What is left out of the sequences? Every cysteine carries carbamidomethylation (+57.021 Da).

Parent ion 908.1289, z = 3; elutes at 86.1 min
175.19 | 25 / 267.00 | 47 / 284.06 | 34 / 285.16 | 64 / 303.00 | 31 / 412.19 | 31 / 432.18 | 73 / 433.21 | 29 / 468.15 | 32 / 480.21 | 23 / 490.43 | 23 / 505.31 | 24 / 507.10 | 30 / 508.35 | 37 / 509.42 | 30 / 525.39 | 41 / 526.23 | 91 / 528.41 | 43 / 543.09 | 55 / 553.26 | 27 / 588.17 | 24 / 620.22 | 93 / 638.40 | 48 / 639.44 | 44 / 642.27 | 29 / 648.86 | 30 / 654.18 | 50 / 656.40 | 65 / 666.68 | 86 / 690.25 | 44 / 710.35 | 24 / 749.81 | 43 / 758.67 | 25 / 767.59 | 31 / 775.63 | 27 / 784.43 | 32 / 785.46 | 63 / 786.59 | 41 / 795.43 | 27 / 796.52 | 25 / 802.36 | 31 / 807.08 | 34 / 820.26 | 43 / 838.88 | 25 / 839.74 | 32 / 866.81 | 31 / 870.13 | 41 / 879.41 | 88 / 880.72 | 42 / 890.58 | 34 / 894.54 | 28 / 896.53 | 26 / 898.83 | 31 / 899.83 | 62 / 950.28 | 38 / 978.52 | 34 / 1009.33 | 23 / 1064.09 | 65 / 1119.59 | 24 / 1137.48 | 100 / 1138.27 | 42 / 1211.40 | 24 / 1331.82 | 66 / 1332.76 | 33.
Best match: (carb)-ATSFFGNGCVAHVPFAHPVGPLLQR
Match confidence: speculative
Precursor neutral mass: 2721.365 Da
Peak annotations:
175.19: y1 +R
879.41: y8
1331.82: y12
666.68: y12^2+
784.43: y14^2+ +HV
820.26: y15^2+ +A
978.52: y18^2+ +GCV
758.67: y21^3+ +FGN
654.18: b6
285.16: y2-H2O or b3-H2O
303.00: y2 or b3
1137.48: y21^2+ or b11-H2O
1332.76: y12 isotope

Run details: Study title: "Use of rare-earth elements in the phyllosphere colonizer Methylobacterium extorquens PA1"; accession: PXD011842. In terms of species, the sample is from Methylorubrum extorquens PA1. Experimental condition: strain: PA1; material: bacterial cells. Proteins were cut into peptides with trypsin. Peptides were fragmented with HCD and the spectra were recorded on Orbitrap Fusion. Fragments were measured at unit resolution, so match them within 0.5 m/z.